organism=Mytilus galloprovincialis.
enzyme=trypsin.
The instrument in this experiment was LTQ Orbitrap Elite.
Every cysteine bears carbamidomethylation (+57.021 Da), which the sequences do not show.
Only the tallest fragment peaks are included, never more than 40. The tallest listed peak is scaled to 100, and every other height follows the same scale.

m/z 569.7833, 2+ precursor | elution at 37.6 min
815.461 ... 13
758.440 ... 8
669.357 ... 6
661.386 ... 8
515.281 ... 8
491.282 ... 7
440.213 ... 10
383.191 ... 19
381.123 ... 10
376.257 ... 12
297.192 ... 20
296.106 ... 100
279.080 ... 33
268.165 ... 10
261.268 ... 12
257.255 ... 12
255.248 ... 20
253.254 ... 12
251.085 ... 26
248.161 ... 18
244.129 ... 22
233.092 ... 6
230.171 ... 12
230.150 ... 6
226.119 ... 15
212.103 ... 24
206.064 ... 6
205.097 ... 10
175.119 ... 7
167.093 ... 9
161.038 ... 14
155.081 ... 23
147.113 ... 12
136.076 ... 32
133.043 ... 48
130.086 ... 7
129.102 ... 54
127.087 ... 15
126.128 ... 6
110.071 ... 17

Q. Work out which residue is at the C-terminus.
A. Residue: lysine (K).

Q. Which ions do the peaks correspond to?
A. 296.106 -> a(2), 129.102 -> y(1)-H2O, 133.043 -> a(1), 136.076 -> imm Y, 212.103 -> int(GPG), 383.191 -> int(PGLD), 248.161 -> y(2), 815.461 -> y(8), 147.113 -> y(1), 376.257 -> y(3), 381.123 -> b(3), 268.165 -> int(PGL), 758.440 -> y(7), 661.386 -> y(6), 130.086 -> y(1)-NH3, 491.282 -> y(4), 230.150 -> y(2)-H2O

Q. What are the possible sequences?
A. CYGPGLDKTK (prob. 0.99)